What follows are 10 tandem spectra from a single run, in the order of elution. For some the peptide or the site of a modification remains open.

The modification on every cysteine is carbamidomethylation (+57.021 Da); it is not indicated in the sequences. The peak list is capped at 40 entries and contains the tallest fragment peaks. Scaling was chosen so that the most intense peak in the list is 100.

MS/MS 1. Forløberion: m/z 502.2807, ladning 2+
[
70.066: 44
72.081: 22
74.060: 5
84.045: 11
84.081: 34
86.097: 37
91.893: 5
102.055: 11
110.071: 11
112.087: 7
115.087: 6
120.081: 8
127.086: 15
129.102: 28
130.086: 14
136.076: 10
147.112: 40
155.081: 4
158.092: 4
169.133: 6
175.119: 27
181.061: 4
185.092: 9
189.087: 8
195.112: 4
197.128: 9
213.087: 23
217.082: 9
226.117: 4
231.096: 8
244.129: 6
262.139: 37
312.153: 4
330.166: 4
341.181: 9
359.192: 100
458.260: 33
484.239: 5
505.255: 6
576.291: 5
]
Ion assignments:
y_1 +K	147.112
b_3 +TVE	330.166
b_4 +K	458.260
y_1-H2O	129.102
y_1-NH3	130.086
b_3-H2O	312.153
a_1	74.060
Imm-V	72.081
Imm-E-H2O	84.045
Imm-K-NH3	84.081
Imm-E	102.055
Imm-R-NH3	112.087
Match: TVEKENRK - 40% or none of these - 60%

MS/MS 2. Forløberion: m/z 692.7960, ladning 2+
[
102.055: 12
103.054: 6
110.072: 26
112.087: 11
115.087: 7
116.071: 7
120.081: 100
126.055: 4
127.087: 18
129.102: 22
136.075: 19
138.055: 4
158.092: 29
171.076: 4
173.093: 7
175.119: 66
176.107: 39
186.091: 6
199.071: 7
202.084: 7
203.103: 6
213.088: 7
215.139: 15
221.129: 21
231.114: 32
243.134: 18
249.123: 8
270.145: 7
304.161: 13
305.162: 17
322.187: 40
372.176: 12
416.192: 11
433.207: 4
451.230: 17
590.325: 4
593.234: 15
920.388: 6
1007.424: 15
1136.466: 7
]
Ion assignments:
y_1 +R	175.119
y_2 +E	304.161
y_3 +E	433.207
y_4 +C	593.234
y_7 +NNV	920.388
y_8 +S	1007.424
y_9 +E	1136.466
b_2 +FT	249.123
y_1-NH3	158.092
b_2-H2O	231.114
a_2	221.129
internal SN	202.084
Imm-E	102.055
Imm-R-NH3	112.087
Imm-F	120.081
Match: FTESNNVCEER - 99%

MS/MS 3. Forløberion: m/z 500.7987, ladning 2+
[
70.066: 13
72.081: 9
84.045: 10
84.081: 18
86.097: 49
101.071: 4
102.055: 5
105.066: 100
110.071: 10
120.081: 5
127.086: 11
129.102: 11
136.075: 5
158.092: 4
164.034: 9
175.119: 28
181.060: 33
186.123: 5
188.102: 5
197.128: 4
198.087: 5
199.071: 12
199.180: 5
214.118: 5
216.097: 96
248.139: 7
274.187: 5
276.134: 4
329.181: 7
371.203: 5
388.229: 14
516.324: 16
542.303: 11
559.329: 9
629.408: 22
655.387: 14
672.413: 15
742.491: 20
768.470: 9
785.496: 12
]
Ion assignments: -
Match: not identified

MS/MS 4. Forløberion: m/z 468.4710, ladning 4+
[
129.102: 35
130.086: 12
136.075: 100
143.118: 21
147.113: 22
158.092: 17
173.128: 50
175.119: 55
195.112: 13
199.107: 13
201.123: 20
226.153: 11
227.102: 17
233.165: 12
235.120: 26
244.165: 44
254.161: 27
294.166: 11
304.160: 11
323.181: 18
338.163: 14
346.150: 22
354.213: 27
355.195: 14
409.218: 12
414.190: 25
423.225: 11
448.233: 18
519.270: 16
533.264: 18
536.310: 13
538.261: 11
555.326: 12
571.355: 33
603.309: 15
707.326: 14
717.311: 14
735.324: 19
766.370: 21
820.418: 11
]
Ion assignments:
y_1 +K	147.113
y_2 +P	244.165
b_2 +RP	254.161
b_3 +C	414.190
b_6 +FSS	735.324
y_1-H2O	129.102
y_1-NH3	130.086
y_2-H2O	226.153
y_3-H2O	355.195
b_6-H2O	717.311
a_6	707.326
Imm-Y	136.075
Match: RPCFSSLAADETYEPK - 90%

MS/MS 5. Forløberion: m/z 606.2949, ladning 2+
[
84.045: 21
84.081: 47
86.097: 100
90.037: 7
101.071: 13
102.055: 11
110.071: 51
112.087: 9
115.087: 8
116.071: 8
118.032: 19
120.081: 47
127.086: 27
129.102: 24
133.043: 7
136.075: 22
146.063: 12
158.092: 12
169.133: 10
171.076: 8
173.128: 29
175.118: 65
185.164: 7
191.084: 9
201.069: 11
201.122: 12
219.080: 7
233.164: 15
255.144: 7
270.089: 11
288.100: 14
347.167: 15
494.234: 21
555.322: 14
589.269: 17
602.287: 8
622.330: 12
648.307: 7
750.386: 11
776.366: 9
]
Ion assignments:
y_1 +R	175.118
y_3 +GD	347.167
y_4 +F	494.234
y_5 +K	622.330
y_6 +Q	750.386
y_1-NH3	158.092
a_1	133.043
Imm-Q-NH3	84.045
Imm-K-NH3	84.081
Imm-L/I	86.097
Imm-Q	101.071
Imm-R-NH3	112.087
Imm-F	120.081
Match: CTSIQKFGDR - 85% or none of these - 15%

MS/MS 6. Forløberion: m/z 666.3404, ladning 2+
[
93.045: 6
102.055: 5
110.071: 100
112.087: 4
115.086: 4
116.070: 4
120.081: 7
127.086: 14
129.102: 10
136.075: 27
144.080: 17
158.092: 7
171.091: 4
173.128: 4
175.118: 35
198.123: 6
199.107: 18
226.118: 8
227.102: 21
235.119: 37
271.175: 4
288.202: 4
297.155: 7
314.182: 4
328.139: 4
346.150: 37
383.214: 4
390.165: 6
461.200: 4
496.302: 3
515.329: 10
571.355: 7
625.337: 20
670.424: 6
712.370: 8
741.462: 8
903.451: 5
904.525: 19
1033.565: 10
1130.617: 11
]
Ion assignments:
y_1 +R	175.118
y_2 +L	288.202
b_2 +HP	235.119
y_1-NH3	158.092
y_2-NH3	271.175
y_5-CH4SO	571.355
y_6-CH4SO	670.424
y_7-CH4SO	741.462
y_8-CH4SO	904.525
y_9-CH4SO	1033.565
y_10-CH4SO	1130.617
b_3-H2O	346.150
internal PE-CO	199.107
internal PE	227.102
internal PEY	390.165
internal PEYA	461.200
Imm-E	102.055
Imm-H	110.071
Imm-R-NH3	112.087
Imm-Y	136.075
Match: HPEYAVSLM(ox)LR - 90%

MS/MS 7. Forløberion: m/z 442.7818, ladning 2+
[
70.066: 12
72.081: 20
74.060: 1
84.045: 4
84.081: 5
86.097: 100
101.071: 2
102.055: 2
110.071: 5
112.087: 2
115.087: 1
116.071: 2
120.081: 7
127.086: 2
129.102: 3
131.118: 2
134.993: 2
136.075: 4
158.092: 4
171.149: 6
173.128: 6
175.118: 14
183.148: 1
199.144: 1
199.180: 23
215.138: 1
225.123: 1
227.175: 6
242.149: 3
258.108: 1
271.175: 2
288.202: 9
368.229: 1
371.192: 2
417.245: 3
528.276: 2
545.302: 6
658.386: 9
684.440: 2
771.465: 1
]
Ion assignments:
y_1 +R	175.118
y_2 +I	288.202
y_3 +E	417.245
y_4 +Q	545.302
y_5 +L	658.386
y_6 +L	771.465
b_2 +LL	227.175
y_1-NH3	158.092
y_2-NH3	271.175
y_4-NH3	528.276
a_2	199.180
internal LQ	242.149
internal QE	258.108
internal LQE	371.192
Imm-E-H2O	84.045
Imm-L/I	86.097
Imm-Q	101.071
Imm-E	102.055
Imm-R-NH3	112.087
Match: LLLQEIR - 95%

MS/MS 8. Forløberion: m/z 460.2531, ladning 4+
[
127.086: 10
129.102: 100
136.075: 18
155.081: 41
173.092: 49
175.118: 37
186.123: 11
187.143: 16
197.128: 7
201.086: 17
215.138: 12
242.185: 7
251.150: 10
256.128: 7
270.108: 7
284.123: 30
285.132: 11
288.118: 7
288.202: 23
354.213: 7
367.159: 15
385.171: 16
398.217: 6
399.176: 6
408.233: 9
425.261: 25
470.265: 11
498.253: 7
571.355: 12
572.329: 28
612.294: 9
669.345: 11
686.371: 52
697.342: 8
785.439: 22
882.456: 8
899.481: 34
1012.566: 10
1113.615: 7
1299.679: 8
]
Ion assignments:
y_1 +R	175.118
y_2 +L	288.202
y_3 +H	425.261
y_4 +F	572.329
y_5 +N	686.371
y_6 +V	785.439
y_7 +N	899.481
y_8 +L	1012.566
y_9 +T	1113.615
y_11 +GE	1299.679
b_2 +AE	201.086
y_3-NH3	408.233
y_5-NH3	669.345
y_7-NH3	882.456
a_2	173.092
internal PG-CO	127.086
internal PG	155.081
internal TL-CO	187.143
internal TL-H2O	197.128
internal TL	215.138
internal LK	242.185
internal HL	251.150
internal GET-H2O	270.108
internal PGE	284.123
internal FH	285.132
internal GET	288.118
internal PGET	385.171
internal FHL	398.217
internal NFH	399.176
internal PGETL	498.253
internal PGETLN	612.294
Match: AELKPGETLNVNFHLR - 99%

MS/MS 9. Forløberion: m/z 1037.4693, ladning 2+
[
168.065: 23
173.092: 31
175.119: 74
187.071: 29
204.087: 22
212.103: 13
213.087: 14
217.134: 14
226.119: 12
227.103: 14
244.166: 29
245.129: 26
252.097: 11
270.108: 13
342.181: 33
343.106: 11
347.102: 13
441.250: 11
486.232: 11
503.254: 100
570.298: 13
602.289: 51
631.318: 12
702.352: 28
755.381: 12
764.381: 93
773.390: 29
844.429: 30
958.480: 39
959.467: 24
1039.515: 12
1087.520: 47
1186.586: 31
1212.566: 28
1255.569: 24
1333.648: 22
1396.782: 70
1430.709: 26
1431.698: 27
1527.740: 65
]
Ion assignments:
y_1 +R	175.119
y_5	503.254
y_6 +Q	631.318
y_7 +A	702.352
y_8 +A	773.390
y_9 +A	844.429
y_10 +N	958.480
y_11 +E	1087.520
y_12 +V	1186.586
y_13 +F	1333.648
y_14 +P	1430.709
y_15 +P	1527.740
y_15++	764.381
y_5-NH3	486.232
y_8-H2O	755.381
b_3-H2O	343.106
a_2	173.092
internal GE	187.071
internal PF-CO	217.134
internal QP	226.119
internal EP	227.103
internal PF	245.129
internal PPF	342.181
internal CGE	347.102
internal PPFV	441.250
Match: EACGEPPFVENAAAQPSSGR - 99%

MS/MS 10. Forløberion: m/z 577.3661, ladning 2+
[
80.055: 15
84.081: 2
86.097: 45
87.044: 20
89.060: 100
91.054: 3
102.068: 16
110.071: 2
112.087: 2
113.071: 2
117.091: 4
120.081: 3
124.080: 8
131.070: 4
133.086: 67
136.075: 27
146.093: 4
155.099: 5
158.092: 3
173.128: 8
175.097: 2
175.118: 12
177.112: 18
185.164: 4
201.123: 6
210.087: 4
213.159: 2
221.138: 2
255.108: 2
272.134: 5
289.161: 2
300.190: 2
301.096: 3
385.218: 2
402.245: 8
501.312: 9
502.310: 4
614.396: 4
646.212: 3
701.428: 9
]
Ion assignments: -
Match: none found

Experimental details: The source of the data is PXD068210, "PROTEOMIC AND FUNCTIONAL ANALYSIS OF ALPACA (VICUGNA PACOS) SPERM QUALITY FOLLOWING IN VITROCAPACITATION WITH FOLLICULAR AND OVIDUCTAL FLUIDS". Taxonomy: Vicugna pacos. Digestion: trypsin. Instrument: Q Exactive (fragmentation by HCD).